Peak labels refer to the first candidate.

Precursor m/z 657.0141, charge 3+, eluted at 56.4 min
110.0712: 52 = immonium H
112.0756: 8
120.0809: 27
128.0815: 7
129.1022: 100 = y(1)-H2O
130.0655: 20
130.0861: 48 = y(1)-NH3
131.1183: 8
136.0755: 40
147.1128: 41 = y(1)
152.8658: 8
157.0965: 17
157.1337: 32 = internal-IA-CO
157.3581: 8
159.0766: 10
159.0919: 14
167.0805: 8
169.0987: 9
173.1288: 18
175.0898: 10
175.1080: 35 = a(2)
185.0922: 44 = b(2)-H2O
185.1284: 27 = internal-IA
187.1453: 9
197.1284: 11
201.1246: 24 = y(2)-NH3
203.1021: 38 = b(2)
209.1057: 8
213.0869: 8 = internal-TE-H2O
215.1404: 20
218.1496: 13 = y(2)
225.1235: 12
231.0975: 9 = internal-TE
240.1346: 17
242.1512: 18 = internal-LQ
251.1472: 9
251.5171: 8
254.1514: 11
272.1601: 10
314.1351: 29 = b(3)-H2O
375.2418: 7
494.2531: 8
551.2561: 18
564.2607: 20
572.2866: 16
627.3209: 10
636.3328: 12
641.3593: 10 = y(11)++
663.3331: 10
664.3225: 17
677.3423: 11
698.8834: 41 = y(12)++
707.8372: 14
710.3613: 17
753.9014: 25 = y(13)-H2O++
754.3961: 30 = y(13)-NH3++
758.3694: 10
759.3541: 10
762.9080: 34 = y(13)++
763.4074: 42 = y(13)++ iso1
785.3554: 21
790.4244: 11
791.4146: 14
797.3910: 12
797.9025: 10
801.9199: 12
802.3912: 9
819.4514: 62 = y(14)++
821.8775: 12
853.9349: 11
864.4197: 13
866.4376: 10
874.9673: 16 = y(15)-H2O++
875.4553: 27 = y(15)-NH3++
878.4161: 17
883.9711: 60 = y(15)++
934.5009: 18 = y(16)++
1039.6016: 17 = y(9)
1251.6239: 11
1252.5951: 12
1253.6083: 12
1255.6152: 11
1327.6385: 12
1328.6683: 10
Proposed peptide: TTELQDELSHLRSQIAK
Est. probability: 99%
Mods: none | Elemental formula: C83H141N25O30 | Theoretical neutral mass: 1968.0276 Da | Mass error: -3.6 ppm | Backbone bonds with an ion: 9 of 16 | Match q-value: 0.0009 | Order not shown by the fragments: E7-L8, S9-I15

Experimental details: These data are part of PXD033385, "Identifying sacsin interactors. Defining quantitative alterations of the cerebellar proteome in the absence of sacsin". Species listed for the study: Homo sapiens and Mus musculus. Conditions of this sample: strain: C57BL/6; material: cerebellum; genotype: Sacs knockout; extract: whole tissue lysate (8 M urea); method: Orbitrap Exploris 480. Protein digestion was performed with trypsin. Fragmentation was carried out by HCD.